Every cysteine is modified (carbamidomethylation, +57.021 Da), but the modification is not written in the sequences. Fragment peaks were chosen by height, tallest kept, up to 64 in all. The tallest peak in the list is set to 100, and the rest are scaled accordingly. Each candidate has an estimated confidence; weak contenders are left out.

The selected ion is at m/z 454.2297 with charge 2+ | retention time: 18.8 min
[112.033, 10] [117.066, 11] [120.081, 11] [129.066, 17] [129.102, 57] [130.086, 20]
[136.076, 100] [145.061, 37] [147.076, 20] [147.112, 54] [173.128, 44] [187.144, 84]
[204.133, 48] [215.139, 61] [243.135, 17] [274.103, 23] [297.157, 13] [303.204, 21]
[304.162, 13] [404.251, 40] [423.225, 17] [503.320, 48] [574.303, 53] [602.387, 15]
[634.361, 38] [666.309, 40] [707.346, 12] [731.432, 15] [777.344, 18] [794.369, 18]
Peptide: SGEMVTVGK
Reliability: 99%
Mods: none; Chemical formula: C37H66N10O14S; Intensity explained: 41%; Backbone bonds with an ion: 7 of 8; Order not shown by the fragments: S1-G2
Marked peaks: 117.066 -> a_2; 129.102 -> y_1-H2O; 130.086 -> y_1-NH3; 145.061 -> b_2; 147.112 -> y_1; 204.133 -> y_2; 274.103 -> b_3; 303.204 -> y_3; 404.251 -> y_4; 503.320 -> y_5; 634.361 -> y_6

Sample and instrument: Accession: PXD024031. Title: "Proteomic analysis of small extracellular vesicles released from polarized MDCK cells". Species sampled: Canis lupus familiaris. For digestion, trypsin was used. Measurements were performed with Q Exactive as the instrument.